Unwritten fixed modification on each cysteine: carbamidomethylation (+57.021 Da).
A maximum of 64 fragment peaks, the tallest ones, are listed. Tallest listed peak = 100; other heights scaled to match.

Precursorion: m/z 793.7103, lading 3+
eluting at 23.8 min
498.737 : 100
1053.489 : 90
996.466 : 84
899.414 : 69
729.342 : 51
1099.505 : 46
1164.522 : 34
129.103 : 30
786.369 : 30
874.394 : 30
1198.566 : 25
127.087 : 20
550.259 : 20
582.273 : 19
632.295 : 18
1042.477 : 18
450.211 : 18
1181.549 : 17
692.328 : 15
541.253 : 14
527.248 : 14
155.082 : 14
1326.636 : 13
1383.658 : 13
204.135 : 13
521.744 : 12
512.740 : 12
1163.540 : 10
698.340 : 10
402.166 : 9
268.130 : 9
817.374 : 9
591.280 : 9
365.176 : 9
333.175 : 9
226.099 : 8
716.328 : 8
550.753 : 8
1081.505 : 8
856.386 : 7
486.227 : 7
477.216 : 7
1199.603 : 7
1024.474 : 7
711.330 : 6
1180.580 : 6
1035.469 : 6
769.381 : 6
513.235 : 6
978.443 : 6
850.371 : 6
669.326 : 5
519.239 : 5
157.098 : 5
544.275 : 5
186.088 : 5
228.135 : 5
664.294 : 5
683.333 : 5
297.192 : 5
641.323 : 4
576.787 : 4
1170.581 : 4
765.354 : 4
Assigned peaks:
204.135	y2 +GK
333.175	y3 +E
519.239	y5 +GE
632.295	y6 +P[Oxidation]
729.342	y7 +P
365.176	y7^2
786.369	y8 +G
899.414	y9 +P[Oxidation]
450.211	y9^2
996.466	y10 +P
498.737	y10^2
1053.489	y11 +G
527.248	y11^2
1181.549	y12 +Q
591.280	y12^2
669.326	y14^2 +GV
402.166	b5
716.328	b8 +KGE
817.374	b9 +T
874.394	b10 +G
486.227	b11^2 +P
1042.477	b12 +A
521.744	b12^2
1099.505	b13 +G
550.259	b13^2
1198.566	b14 +V
1326.636	b15 +Q
1383.658	b16 +G
692.328	b16^2
129.103	y1-H2O
711.330	y7-H2O
978.443	y10-H2O
1035.469	y11-H2O
1163.540	y12-H2O
1164.522	y12-NH3
582.273	y12-H2O^2
513.235	b6-NH3
856.386	b10-H2O
477.216	b11-H2O^2
1024.474	b12-H2O
512.740	b12-H2O^2
1081.505	b13-H2O
541.253	b13-H2O^2
1180.580	b14-H2O
683.333	b16-H2O^2
1170.581	a14
127.087	int. GP-CO
155.082	int. GP
157.098	int. GV
186.088	int. QG
228.135	int. VQ
268.130	int. GPP[Oxidation]
Leading candidate: GDTGAKGETGPAGVQGPP[Oxidation]GPP[Oxidation]GEEGK, moderate

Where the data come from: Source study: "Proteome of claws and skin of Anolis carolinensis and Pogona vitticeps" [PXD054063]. Species in the dataset: Anolis carolinensis and Pogona vitticeps. Recorded for this sample: material: back skin. The digestion used trypsin. Instrument: Orbitrap Exploris 480; fragmentation: HCD.